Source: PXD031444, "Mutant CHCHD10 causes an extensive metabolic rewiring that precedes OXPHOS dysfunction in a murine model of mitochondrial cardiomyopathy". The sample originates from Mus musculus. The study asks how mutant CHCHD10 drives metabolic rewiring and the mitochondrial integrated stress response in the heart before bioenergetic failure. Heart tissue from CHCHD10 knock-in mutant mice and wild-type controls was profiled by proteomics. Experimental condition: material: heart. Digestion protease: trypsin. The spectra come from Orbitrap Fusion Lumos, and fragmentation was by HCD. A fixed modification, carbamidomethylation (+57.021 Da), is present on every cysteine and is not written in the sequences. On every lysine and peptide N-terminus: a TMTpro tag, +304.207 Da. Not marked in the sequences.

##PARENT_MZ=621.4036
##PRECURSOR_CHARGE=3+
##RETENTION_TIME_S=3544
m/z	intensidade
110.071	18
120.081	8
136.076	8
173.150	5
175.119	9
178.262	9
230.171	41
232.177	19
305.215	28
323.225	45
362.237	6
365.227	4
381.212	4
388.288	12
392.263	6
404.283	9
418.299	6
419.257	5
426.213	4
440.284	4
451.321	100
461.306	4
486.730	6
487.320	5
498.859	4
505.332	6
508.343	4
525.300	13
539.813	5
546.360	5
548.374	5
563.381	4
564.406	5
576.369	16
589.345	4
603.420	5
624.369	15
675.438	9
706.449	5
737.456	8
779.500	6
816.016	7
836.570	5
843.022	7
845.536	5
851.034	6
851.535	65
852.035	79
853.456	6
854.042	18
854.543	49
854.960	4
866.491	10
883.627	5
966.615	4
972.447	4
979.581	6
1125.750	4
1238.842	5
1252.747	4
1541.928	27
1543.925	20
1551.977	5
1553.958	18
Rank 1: GYVIELKK, probability 99%
Mods: only the fixed ones
Chemical formula: C69[13C]21H151N13[15N]6O21
Theoretical neutral mass: 1861.1859 Da
Intensity explained: 27%
Bond coverage: 7 of 7
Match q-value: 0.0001
Protein match: Titin (Ttn, A2ASS6)
Location: 26825-26832
Species: Mus musculus
Fragment matches: 451.321 (y1), 883.627 (y2), 498.859 (y3²⁺), 1125.750 (y4), 563.381 (y4²⁺), 1238.842 (y5), 362.237 (b1), 525.300 (b2), 624.369 (b3), 737.456 (b4), 866.491 (b5), 979.581 (b6), 706.449 (b7²⁺), 675.438 (internal ELK), 136.076 (Y immonium), 305.215 (whole tag)